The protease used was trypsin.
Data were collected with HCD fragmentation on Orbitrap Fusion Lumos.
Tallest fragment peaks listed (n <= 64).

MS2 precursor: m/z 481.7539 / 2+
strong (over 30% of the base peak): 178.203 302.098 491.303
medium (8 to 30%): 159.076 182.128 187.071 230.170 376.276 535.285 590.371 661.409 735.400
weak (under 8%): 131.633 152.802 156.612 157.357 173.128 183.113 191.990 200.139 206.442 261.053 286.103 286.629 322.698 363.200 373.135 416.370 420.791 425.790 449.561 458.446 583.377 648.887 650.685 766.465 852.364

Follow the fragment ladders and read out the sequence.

With m/z 481.7539 and charge 2+, the precursor has a neutral mass of 961.493 Da.

y series, reading in from the C-terminus, initial value water plus a proton (19.018):
y1 376.276: +357.258 = K(+229.16)
y2 491.303: +115.027 = D
y3 590.371: +99.068 = V
y4 661.409: +71.038 = A
The whole peptide (MH+) lies 301.09 above the last y ion, matching possibly D + W (order not shown)

b series (read from the N-terminus; start 1.007, a proton):
b? 187.071: +186.064 = possibly W, or A + D, or E + G (order not shown)
b? 302.098: +115.027 = D
b? 373.135: +71.037 = A
Gap from the last b ion to MH+ - H2O: 571.35 = an open gap

From these steps alone: (186.064 Da)DAVDK[+229.1629].

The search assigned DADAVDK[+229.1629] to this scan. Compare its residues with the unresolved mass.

DA weighs 186.064, for the gap of 186.064.
Its calculated mass is 961.492 Da, and the precursor gives 961.493.

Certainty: very high
Assigned peaks: 159.076 [a2+]; 187.071 [b2+]; 230.170 [tag ion]; 302.098 [b3+]; 322.698 [y4-NH3++]; 373.135 [b4+]; 376.276 [y1+]; 491.303 [y2+]; 590.371 [y3+]; 661.409 [y4+]